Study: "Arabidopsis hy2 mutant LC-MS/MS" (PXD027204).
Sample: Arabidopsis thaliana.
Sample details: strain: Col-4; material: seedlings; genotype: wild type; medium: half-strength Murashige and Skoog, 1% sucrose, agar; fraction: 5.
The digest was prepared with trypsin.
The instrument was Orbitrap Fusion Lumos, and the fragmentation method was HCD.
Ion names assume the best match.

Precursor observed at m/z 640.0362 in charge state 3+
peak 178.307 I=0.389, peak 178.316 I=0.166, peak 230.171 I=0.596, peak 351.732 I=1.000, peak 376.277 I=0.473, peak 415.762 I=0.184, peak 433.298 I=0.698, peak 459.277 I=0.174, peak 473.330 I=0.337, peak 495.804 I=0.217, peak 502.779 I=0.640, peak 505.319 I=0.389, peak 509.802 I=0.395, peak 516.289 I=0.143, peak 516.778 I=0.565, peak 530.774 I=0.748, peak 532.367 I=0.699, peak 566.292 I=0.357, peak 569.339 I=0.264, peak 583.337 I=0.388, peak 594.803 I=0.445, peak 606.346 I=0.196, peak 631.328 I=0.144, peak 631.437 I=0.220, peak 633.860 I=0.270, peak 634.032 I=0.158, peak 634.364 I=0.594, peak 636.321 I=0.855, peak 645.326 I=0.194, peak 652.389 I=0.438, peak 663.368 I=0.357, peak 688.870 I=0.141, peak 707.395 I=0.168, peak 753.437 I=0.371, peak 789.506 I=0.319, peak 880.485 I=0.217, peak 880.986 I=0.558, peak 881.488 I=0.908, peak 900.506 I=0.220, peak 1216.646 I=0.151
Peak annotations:
376.277 → y1
505.319 → y2
652.389 → y3
753.437 → y4
900.506 → y5
1216.646 → y8
351.732 → b2++
415.762 → b3++
459.277 → b4++
509.802 → b5++
583.337 → b6++
633.860 → b7++
707.395 → b8++
634.032 → precursor-H2O+++
634.364 → precursor-NH3+++
230.171 → whole tag
Call: [TMT6plex]-K[TMT6plex]DQSTFTFEK[TMT6plex]
Assignment confidence: 99%
Other contenders: none
PTMs: a TMT 6/10/11-plex tag on the N-terminus, a TMT 6/10/11-plex tag on K1 and a TMT 6/10/11-plex tag on K10
Chemical formula: C79[13C]12H143N16[15N]3O25
Theoretical neutral mass: 1917.0816 Da
Intensity explained: 38%
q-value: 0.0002
Protein: Protein COBRA (COB, Q94KT8)
Protein positions: 394-403